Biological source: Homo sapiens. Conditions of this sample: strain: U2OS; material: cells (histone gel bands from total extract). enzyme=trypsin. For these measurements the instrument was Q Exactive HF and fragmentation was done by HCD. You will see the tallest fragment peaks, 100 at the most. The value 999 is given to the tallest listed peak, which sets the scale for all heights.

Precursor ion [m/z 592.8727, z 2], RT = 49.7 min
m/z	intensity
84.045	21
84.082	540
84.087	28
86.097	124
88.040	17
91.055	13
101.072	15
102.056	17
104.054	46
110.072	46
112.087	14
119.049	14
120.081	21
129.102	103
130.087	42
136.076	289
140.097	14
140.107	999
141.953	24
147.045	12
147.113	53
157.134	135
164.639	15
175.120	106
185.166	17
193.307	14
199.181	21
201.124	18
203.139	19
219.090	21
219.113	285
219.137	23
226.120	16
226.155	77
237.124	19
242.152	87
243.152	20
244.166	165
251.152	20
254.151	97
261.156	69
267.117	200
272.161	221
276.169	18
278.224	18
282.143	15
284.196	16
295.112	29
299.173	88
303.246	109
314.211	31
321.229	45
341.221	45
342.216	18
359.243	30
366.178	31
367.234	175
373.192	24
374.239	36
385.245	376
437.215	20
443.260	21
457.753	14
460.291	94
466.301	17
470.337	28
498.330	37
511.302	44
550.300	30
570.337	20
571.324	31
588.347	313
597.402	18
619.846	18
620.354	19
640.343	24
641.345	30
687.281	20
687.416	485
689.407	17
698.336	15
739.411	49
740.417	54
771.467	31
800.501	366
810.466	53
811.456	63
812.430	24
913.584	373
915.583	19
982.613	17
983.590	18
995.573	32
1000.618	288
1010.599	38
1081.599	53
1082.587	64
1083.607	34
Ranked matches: {"K(prop)SLLVQTK(prop)R": "probable, 90%"}
Modified residues: propionylation on K1 and propionylation on K8
Bonds covered: 8 of 8
From protein: Large ribosomal subunit protein uL3 (RPL3, P39023)
Neutral mass: 1183.731 Da
Residues whose order the peaks leave open: none
Explained peaks:
m/z 84.05: Q-NH3 immonium
m/z 86.10: L/I immonium
m/z 101.07: Q immonium
m/z 112.09: R-NH3 immonium
m/z 157.13: a1
m/z 175.12: y1
m/z 201.12: int. SL
m/z 244.17: a2
m/z 254.15: b2-H2O
m/z 272.16: b2
m/z 314.21: int. SLL
m/z 341.22: int. LVQ
m/z 342.22: y2-NH3
m/z 359.24: y2
m/z 367.23: b3-H2O
m/z 385.25: b3
m/z 443.26: y3-NH3
m/z 460.29: y3
m/z 470.34: a4
m/z 498.33: b4
m/z 570.34: y4-H2O
m/z 571.32: y4-NH3
m/z 588.35: y4
m/z 597.40: b5
m/z 687.42: y5
m/z 800.50: y6
m/z 913.58: y7
m/z 982.61: y8-H2O
m/z 983.59: y8-NH3
m/z 1000.62: y8